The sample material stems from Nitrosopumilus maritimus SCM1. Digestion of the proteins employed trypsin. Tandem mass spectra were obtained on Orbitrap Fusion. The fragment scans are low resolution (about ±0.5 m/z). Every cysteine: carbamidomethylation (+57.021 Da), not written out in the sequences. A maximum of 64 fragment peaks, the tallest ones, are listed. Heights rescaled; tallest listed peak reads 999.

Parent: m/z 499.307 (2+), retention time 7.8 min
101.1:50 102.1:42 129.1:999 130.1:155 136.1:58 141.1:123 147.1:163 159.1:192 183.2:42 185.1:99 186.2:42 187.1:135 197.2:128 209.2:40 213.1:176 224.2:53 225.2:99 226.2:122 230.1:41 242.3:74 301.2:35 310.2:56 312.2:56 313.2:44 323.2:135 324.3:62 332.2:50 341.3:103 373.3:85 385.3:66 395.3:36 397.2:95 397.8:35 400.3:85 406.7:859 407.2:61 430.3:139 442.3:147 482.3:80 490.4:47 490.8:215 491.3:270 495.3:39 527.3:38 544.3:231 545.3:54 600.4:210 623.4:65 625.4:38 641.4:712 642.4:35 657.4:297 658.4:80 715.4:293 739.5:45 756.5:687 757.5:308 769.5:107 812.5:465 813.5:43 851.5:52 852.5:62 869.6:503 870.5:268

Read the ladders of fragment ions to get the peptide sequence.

With a charge of 2+, the precursor at m/z 499.307 amounts to 996.599 Da as a neutral molecule.

y-ion series, C-terminus onward, starting at 19.018 (water plus a proton):
y1 147.1: +128.1 = K/Q
y3 373.3: +226.2 = a gap that may be E + P, or L/I + L/I (this step gives no order)
y4 430.3: +57.0 = G
y5 544.3: +114.0 = N
y6 657.4: +113.1 = L/I
y7 756.5: +99.1 = V
y8 869.6: +113.1 = L/I
Interval from the last y ion to the full peptide (MH+): 128.0 = K/Q

b-ion ladder, read starting at the N-terminus, from a single proton (1.007):
b2 242.3: +241.3 = a gap that may be K/Q + L/I (this step gives no order)
b3 341.3: +99.0 = V
b? 625.4: +284.1 = a gap that may be F + H, or H + M(+15.99), or K/Q + R (this step gives no order)
From the last b ion to the whole peptide (MH+ - H2O): 354.2 = residues left unassigned

These singly charged ions give only part of the sequence: (K/Q)LVLNG<gap 226.2>(K/Q). L = Leu or Ile.

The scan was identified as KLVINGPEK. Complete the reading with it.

PE weighs 226.095, for the gap of 226.2.
The whole peptide comes to 996.597 Da, against 996.599 measured.

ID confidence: secure
What each peak is:
147.1  y1
373.3  y3
430.3  y4
544.3  y5
657.4  y6
756.5  y7
869.6  y8
242.3  b2
341.3  b3
625.4  b6
129.1  y1-H2O
527.3  y5-NH3
739.5  y7-NH3
852.5  y8-NH3
224.2  b2-H2O
225.2  b2-NH3
323.2  b3-H2O
101.1  a1
490.4  p-H2O++
545.3  y5 isotope
658.4  y6 isotope
757.5  y7 isotope
870.5  y8 isotope